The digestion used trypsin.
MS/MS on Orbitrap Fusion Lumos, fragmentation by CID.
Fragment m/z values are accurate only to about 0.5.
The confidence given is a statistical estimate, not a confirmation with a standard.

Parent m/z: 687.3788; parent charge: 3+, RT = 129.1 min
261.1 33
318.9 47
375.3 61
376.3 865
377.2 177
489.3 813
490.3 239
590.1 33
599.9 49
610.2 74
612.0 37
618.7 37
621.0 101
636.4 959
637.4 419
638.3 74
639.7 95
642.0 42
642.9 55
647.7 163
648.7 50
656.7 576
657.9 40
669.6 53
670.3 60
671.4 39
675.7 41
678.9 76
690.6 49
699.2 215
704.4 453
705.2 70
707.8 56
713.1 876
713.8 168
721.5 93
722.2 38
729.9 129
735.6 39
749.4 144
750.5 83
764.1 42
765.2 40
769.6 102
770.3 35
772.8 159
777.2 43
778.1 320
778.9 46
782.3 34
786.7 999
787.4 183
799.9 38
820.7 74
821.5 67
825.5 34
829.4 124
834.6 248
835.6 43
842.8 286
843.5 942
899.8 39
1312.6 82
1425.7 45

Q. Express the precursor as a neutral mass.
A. Neutral mass = 3 × (m/z − 1.00728) = 2059.115 Da.

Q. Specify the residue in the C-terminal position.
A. Lysine, written K.

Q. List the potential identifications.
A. FDLSQNHPLGMAIFLK[TMT6plex]
How sure: 99%
Next best: none found

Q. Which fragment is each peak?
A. 376.3 -> y1 | 489.3 -> y2 | 636.4 -> y3 | 318.9 -> y3^2+ | 749.4 -> y4 | 375.3 -> y4^2+ | 820.7 -> y5 | 610.2 -> y9^2+ | 735.6 -> y11^2+ | 899.8 -> y14^2+ | 621.0 -> b11^2+ | 656.7 -> b12^2+ | 713.1 -> b13^2+ | 786.7 -> b14^2+ | 612.0 -> b11-H2O^2+ | 647.7 -> b12-NH3^2+ or b12-H2O^2+ | 842.8 -> b15^2+ or y13^2+ | 377.2 -> y1 13C | 490.3 -> y2 13C | 637.4 -> y3 13C | 750.5 -> y4 13C

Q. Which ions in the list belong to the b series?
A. b11, b12, b13 and b14.

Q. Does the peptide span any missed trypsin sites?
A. No missed sites.